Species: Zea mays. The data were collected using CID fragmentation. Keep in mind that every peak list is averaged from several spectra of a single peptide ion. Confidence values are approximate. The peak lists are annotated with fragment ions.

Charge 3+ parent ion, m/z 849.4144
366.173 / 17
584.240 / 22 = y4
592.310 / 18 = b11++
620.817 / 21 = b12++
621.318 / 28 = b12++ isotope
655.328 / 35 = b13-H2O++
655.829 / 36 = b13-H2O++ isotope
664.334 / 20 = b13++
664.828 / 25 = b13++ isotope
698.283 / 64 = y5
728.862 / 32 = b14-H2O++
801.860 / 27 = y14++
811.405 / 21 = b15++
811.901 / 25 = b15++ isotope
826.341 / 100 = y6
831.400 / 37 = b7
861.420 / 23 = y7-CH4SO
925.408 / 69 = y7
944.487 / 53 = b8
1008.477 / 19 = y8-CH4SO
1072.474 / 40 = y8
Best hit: FSQAFHLLPAAGSFFVQNDM[Oxidation]FR [probable, 90%]
Calculated monoisotopic mass: 2545.2213 Da
Matched intensity: 98%
Bond coverage: 10 of 21
Order not shown by the fragments: F1-L7, P9-A11, D19-R22